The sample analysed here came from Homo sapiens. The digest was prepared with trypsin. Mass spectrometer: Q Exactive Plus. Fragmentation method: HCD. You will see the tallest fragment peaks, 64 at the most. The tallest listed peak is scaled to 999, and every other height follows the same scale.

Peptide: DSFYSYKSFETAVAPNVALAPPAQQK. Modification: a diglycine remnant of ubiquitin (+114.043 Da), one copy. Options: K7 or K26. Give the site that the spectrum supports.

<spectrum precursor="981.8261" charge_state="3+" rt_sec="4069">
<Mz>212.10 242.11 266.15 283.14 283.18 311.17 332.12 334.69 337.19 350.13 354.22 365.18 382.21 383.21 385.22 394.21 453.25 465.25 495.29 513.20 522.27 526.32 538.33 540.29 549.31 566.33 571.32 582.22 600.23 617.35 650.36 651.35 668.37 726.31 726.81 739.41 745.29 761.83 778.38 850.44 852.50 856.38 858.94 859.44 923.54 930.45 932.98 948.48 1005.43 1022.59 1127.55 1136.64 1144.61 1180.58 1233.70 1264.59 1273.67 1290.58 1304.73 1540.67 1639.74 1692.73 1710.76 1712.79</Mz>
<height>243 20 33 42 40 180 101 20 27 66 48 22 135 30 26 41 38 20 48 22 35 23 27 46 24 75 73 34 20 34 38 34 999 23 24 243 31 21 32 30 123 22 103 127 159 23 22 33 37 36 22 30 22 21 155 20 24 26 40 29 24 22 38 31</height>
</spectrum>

y6 at 668.37, y7 at 739.41 and y9 at 923.54 can be explained by K7 but not by K26. DSFYSYK(gg)SFETAVAPNVALAPPAQQK, with K7 as the site.

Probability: 99%
Matched peaks: 668.37: y6 | 212.10: internal PN | 739.41: y7 | 311.17: internal PNV | 923.54: y9 | 1233.70: y12 | 382.21: internal VAPN | 852.50: y8 | 332.12: b3-H2O | 566.33: internal PNVALA | 571.32: y5 | 350.13: b3 | 495.29: internal PNVAL | 283.14: internal APN | 394.21: internal PPAQ | 1304.73: y13 | 1710.76: b14 | 1005.43: b7 | 1022.59: y10 | 522.27: internal PPAQQ | 651.35: y6-NH3 | 617.35: y12++ | 582.22: b5-H2O | 266.15: internal APP | 745.29: b6-H2O | 1136.64: y11 | 1540.67: b12 | 337.19: internal APPA | 385.22: y3-H2O | 726.81: b11-NH3++ | 1639.74: b13 | 726.31: b11-H2O++ | 1692.73: b14-H2O | 513.20: b4 | 761.83: b12-H2O++ | 600.23: b5 | 334.69: y6++